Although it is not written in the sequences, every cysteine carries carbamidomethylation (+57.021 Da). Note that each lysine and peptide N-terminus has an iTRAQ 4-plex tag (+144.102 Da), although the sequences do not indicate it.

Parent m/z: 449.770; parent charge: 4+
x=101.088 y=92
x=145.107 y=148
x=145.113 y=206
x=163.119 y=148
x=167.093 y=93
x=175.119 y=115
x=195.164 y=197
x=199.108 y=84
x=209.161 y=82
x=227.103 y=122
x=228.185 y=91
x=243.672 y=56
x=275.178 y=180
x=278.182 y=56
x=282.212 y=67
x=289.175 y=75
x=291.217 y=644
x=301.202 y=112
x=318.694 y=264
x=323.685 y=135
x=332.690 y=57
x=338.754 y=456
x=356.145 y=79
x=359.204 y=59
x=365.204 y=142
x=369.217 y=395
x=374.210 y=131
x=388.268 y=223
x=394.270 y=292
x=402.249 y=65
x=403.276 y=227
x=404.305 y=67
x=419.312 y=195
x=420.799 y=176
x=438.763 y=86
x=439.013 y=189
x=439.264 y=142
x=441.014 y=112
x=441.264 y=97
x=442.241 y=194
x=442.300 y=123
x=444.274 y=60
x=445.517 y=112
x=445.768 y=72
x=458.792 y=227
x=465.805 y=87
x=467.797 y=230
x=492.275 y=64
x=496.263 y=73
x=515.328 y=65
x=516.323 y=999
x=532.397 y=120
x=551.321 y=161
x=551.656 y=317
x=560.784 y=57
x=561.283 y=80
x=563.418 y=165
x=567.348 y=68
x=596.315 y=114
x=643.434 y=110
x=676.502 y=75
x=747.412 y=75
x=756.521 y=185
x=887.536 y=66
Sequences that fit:
#1 KCSTPEEIKK | very high, 99%
Molecular formula: C67[13C]12H138N18[15N]4O22S
Intensity explained: 45%
Cleavages seen: 9 of 9
Neutral mass: 1795.051 Da
Annotation:
x=101.088 y=92 "unassigned"
x=145.107 y=148 "unassigned"
x=145.113 y=206 "unassigned"
x=163.119 y=148 "unassigned"
x=167.093 y=93 "unassigned"
x=175.119 y=115 "unassigned"
x=195.164 y=197 "unassigned"
x=199.108 y=84 "int TP"
x=209.161 y=82 "b1^2"
x=227.103 y=122 "int PE"
x=228.185 y=91 "unassigned"
x=243.672 y=56 "unassigned"
x=275.178 y=180 "unassigned"
x=278.182 y=56 "unassigned"
x=282.212 y=67 "y2^2"
x=289.175 y=75 "b2^2"
x=291.217 y=644 "y1"
x=301.202 y=112 "unassigned"
x=318.694 y=264 "unassigned"
x=323.685 y=135 "b3-H2O^2"
x=332.690 y=57 "b3^2"
x=338.754 y=456 "y3^2"
x=356.145 y=79 "int PEE"
x=359.204 y=59 "unassigned"
x=365.204 y=142 "unassigned"
x=369.217 y=395 "unassigned"
x=374.210 y=131 "b4-H2O^2"
x=388.268 y=223 "unassigned"
x=394.270 y=292 "y4-H2O^2"
x=402.249 y=65 "unassigned"
x=403.276 y=227 "y4^2"
x=404.305 y=67 "unassigned"
x=419.312 y=195 "unassigned"
x=420.799 y=176 "unassigned"
x=438.763 y=86 "unassigned"
x=439.013 y=189 "unassigned"
x=439.264 y=142 "unassigned"
x=441.014 y=112 "unassigned"
x=441.264 y=97 "unassigned"
x=442.241 y=194 "unassigned"
x=442.300 y=123 "unassigned"
x=444.274 y=60 "unassigned"
x=445.517 y=112 "parent-NH3^4"
x=445.768 y=72 "parent-NH3^4 isotope"
x=458.792 y=227 "y5-H2O^2"
x=465.805 y=87 "unassigned"
x=467.797 y=230 "y5^2"
x=492.275 y=64 "unassigned"
x=496.263 y=73 "b6^2"
x=515.328 y=65 "unassigned"
x=516.323 y=999 "y6^2"
x=532.397 y=120 "unassigned"
x=551.321 y=161 "unassigned"
x=551.656 y=317 "unassigned"
x=560.784 y=57 "b7^2"
x=561.283 y=80 "unassigned"
x=563.418 y=165 "y2"
x=567.348 y=68 "unassigned"
x=596.315 y=114 "unassigned"
x=643.434 y=110 "unassigned"
x=676.502 y=75 "y3"
x=747.412 y=75 "b4-H2O"
x=756.521 y=185 "unassigned"
x=887.536 y=66 "unassigned"

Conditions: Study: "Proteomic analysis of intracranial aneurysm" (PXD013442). The sample was prepared from Homo sapiens. Sample conditions: material: brain vessel tissue; groups in itraq mix: control and three intracranial aneurysm subgroups (pooled). Peptides were produced with trypsin as the protease. The instrument was LTQ Orbitrap, and the fragmentation method was HCD.